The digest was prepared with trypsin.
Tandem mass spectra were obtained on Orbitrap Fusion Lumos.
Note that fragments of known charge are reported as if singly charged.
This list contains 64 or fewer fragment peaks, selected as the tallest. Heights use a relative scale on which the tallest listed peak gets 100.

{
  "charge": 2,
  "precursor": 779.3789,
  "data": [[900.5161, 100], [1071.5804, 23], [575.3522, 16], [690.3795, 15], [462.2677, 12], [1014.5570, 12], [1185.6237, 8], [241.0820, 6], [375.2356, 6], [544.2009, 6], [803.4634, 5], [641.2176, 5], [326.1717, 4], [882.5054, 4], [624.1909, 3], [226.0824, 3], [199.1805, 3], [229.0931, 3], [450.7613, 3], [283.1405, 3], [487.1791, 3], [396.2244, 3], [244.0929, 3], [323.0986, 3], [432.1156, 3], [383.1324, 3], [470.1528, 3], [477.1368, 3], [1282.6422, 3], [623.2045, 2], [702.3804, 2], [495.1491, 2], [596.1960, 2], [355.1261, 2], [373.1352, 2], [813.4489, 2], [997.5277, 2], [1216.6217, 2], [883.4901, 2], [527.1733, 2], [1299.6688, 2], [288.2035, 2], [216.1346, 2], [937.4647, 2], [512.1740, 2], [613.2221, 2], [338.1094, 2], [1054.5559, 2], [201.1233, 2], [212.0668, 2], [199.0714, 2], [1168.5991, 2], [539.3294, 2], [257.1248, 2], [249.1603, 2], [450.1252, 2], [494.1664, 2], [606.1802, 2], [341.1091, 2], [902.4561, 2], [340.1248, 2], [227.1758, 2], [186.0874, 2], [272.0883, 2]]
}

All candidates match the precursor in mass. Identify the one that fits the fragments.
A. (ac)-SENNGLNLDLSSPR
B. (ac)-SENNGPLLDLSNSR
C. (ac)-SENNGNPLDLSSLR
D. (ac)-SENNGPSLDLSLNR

C

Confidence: 99%
Fragment ions: y2 (288.2035), y3 (375.2356), y4 (462.2677), y5 (575.3522), y6 (690.3795), y7 (803.4634), y8 (900.5161), y8++ (450.7613), y9 (1014.5570), y10 (1071.5804), y11 (1185.6237), y12 (1299.6688), b3 (373.1352), b4 (487.1791), b5 (544.2009), y8-H2O (882.5054), y8-NH3 (883.4901), y9-NH3 (997.5277), y10-NH3 (1054.5559), y11-NH3 (1168.5991), y12-NH3 (1282.6422), b2-H2O (241.0820), b3-H2O (355.1261), b4-NH3 (470.1528), b5-NH3 (527.1733), b6-NH3 (641.2176), int LS (201.1233), int EN-H2O (226.0824), int NN (229.0931), int EN (244.0929), int PLD (326.1717)